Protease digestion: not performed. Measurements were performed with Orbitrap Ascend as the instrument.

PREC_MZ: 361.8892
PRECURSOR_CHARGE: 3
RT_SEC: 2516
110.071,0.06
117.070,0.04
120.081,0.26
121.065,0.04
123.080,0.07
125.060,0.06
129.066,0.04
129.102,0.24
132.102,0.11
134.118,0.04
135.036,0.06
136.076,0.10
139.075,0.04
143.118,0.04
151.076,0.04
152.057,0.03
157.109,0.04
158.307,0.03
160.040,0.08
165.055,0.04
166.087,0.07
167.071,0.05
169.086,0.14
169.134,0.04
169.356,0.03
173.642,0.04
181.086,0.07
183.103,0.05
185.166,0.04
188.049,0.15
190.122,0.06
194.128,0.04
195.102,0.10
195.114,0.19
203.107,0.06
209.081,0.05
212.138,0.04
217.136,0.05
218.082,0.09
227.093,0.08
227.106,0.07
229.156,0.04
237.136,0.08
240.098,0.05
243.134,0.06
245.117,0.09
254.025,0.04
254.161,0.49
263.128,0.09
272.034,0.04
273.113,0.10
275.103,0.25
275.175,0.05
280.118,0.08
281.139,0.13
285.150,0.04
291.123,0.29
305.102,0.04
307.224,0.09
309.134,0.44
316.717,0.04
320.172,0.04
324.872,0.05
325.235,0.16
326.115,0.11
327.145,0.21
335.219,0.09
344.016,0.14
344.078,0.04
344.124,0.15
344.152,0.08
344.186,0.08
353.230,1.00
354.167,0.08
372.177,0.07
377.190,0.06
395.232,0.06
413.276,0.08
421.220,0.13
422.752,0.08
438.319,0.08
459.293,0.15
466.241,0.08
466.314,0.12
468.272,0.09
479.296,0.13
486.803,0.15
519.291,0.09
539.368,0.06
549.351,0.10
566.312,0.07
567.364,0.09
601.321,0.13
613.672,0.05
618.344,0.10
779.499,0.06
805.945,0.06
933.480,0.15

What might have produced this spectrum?
RPVLTKEQL
P(correct): 99%
Other possibilities: none close

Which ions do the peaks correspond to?
132.102 (y1); 237.136 (b2-NH3); 243.134 (y2-NH3); 254.161 (b2); 325.235 (a3); 335.219 (b3-H2O); 353.230 (b3); 372.177 (y3-NH3); 438.319 (a4); 466.314 (b4); 468.272 (b8-NH3++); 539.368 (a5); 549.351 (b5-H2O); 567.364 (b5); 601.321 (y5-NH3); 618.344 (y5)